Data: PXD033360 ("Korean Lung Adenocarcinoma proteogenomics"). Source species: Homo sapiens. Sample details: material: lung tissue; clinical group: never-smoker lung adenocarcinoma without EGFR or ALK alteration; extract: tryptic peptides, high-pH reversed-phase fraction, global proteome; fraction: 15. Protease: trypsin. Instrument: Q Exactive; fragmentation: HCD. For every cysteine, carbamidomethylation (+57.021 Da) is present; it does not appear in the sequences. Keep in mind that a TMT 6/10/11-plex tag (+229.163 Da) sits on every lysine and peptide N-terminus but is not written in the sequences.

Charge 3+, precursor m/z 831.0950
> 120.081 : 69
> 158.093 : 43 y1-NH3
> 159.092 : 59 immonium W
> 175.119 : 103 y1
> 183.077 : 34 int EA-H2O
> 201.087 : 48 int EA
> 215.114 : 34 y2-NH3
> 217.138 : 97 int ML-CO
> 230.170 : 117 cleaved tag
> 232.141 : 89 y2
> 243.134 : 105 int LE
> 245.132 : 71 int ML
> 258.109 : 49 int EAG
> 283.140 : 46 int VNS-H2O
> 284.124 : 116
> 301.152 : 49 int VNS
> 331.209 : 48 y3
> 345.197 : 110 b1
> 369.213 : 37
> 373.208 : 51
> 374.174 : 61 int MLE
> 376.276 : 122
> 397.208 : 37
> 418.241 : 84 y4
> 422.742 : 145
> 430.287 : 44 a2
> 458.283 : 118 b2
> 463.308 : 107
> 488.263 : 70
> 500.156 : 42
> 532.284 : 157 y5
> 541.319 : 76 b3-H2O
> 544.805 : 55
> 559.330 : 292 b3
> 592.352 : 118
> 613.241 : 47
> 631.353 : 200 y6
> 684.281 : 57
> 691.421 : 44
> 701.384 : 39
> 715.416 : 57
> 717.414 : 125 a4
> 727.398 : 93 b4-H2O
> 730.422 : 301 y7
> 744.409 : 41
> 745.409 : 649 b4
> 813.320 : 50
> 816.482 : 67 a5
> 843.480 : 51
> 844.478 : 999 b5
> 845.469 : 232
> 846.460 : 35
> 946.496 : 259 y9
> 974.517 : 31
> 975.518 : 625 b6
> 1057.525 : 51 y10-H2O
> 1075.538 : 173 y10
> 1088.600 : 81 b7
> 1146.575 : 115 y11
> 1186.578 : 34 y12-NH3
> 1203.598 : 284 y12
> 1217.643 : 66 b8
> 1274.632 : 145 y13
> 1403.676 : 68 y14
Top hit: DITWVMLEAGAETDVVNSVGR
Conf.: firm
Mods: only the fixed ones | Chemical formula: C105[13C]4H176N27[15N]O36S | Calculated mass: 2490.2627 Da | Precursor error: +0.2 ppm | Share of listed intensity explained: 79% | Cleavages seen: 19 of 20 | Precursor neutral mass: 2490.263 Da | Order taken from the database: T13-D14